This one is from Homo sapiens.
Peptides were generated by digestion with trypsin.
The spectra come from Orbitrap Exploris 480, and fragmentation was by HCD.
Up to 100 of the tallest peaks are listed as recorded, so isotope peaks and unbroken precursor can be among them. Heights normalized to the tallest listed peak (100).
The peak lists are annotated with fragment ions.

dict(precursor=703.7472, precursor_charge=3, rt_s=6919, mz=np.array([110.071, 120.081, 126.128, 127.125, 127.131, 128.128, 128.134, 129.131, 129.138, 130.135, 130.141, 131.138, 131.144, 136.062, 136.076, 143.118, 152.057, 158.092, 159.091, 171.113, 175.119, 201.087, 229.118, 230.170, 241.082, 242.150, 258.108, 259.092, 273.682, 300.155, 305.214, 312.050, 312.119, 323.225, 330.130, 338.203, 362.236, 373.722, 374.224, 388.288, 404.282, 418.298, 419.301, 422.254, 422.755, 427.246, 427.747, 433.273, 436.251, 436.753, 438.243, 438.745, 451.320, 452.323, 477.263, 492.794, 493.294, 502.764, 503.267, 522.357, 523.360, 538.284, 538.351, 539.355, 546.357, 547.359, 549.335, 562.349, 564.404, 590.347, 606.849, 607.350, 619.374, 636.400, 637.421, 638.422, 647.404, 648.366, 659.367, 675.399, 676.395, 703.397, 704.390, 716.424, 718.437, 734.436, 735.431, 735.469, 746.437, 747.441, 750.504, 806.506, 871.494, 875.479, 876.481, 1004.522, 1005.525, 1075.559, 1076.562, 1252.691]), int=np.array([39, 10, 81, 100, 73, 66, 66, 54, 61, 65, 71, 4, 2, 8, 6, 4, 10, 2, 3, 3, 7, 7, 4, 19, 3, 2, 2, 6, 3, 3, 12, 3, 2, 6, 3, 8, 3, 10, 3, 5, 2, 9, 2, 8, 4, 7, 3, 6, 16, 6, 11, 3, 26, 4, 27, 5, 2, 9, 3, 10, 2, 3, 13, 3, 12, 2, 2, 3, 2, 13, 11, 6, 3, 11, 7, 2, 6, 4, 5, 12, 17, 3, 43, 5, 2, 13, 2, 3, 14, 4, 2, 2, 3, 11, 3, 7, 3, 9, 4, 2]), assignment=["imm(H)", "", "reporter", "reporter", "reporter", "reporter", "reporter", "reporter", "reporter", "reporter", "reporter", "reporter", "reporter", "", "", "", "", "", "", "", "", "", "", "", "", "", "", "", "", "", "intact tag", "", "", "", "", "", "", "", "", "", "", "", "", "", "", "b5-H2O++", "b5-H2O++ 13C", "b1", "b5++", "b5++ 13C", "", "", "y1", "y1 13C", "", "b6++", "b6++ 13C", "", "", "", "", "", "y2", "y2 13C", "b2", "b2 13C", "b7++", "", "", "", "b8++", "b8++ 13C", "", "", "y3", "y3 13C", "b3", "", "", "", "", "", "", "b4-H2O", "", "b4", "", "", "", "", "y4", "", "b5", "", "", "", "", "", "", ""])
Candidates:
#1 [+304.2071]-QITSHLLDM[+15.9949]LVSK[+304.2071] (99%)
Mods: a TMTpro tag on the N-terminus, oxidation on M9 and a TMTpro tag on K13
Theoretical neutral mass: 2108.2161 Da
Source protein: Protein unc-45 homolog B (UNC45B, Q8IWX7)
Protein's organism: Homo sapiens
Precursor neutral mass: 2108.220 Da
Residues whose order the peaks leave open: none
Probably mixed in: [+304.2071]-LQEAEEAVEAVNAK[+304.2071]/3 at m/z 703.73, with y2 522.357, y3 636.400, b3 675.399, y4 735.469, b4 746.437, y5 806.506, b5 875.479, b6 1004.522, b7 1075.559